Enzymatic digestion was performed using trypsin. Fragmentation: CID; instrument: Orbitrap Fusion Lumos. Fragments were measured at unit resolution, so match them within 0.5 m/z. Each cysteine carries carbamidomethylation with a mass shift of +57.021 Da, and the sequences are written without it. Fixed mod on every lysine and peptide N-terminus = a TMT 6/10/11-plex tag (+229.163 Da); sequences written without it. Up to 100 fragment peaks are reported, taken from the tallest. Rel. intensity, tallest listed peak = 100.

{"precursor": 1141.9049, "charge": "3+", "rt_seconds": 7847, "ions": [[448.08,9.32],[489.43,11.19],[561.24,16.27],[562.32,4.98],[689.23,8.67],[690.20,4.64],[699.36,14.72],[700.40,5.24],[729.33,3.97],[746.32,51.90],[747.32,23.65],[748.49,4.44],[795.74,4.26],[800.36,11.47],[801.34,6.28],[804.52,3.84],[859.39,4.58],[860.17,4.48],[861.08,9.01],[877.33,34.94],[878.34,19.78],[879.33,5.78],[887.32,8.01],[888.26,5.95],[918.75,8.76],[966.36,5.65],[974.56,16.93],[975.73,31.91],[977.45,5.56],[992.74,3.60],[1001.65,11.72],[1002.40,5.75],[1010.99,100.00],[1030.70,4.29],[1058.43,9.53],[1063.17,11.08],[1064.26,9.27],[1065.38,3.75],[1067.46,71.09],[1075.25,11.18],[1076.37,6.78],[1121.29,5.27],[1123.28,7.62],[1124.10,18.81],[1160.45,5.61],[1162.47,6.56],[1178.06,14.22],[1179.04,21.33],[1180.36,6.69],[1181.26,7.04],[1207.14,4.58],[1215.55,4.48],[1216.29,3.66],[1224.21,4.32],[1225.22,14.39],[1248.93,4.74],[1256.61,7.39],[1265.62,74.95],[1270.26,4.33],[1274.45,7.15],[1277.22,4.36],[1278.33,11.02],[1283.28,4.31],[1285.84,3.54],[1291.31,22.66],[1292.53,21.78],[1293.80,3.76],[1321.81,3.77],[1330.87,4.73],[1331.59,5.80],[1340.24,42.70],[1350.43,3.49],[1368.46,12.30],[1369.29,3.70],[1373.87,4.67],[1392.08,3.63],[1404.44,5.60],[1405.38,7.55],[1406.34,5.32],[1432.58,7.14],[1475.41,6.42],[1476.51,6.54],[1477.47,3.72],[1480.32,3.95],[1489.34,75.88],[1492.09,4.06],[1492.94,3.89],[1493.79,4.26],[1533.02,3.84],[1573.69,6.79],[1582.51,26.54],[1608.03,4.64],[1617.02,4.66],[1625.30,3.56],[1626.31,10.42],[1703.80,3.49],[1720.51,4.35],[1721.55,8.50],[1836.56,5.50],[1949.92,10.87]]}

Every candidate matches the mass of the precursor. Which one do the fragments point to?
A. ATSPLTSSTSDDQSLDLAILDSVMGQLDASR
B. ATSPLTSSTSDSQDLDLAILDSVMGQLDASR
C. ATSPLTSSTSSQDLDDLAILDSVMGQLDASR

Answer: B
How many b and y ions does each candidate match? 22 for A, 25 for B and 22 for C.

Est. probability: 0.99
Explained peaks: 1010.99 = b18(2+); 1067.46 = b19(2+); 746.32 = y7; 877.33 = y8; 747.32 = y7 13C; 1291.31 = y12; 878.34 = y8 13C; 974.56 = b8; 561.24 = y5; 699.36 = b5; 1368.46 = b25(2+); 1001.65 = b18-H2O(2+); 800.36 = b6; 489.43 = b3; 1063.17 = y10; 448.08 = y4; 1064.26 = y10 13C; 861.08 = b15(2+); 918.75 = b16(2+); 689.23 = y6; 887.32 = b7; 1181.26 = b21(2+); 1162.47 = b10; 801.34 = b6 13C; 1160.45 = y11-H2O; 700.40 = b5 13C; 562.32 = y5 13C; 690.20 = y6 13C; 1030.70 = y19(2+); 1625.30 = b30(2+)